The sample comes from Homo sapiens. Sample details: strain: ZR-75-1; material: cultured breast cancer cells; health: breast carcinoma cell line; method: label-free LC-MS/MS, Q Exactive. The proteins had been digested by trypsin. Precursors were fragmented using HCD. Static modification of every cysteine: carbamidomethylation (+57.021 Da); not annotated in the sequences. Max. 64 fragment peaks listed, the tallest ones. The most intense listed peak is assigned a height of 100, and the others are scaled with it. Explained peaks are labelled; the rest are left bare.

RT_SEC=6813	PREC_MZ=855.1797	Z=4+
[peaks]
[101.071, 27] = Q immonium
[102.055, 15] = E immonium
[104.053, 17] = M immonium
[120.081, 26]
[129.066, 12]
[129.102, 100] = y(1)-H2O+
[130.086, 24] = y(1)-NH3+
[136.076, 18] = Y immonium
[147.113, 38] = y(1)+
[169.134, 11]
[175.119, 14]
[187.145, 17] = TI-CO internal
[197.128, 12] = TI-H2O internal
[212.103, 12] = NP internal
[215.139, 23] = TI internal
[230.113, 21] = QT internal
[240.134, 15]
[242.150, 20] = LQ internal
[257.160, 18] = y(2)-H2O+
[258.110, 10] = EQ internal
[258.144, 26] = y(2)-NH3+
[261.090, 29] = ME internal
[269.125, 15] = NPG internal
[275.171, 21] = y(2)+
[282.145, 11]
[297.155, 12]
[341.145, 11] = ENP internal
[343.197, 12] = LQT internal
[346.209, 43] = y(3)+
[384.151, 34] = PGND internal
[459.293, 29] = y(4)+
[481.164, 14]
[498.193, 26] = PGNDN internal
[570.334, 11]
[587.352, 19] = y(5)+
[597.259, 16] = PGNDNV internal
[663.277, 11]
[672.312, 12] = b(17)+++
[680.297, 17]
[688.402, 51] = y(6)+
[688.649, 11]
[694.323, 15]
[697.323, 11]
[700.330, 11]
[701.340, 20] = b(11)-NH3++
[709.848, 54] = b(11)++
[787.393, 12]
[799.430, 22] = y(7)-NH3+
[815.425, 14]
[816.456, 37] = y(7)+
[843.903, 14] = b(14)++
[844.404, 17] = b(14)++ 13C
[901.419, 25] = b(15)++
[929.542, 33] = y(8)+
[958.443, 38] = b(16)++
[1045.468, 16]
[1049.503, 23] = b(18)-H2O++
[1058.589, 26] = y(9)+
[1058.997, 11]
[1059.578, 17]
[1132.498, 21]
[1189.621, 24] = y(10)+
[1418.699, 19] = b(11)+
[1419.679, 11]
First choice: KYQQKLEQEENPGNDNVTIMELQTQLAQK
P(correct): 0.99
Alternative assignments: none found
Molecular formula: C145H237N41O52S; Monoisotopic mass: 3416.6882 Da; Bonds covered: 15 of 28; Protein match: Golgin subfamily A member 4 (GOLGA4, Q13439); Protein's organism: Homo sapiens; Stretches of unproven order: K1-N11, P12-N14, T18-I19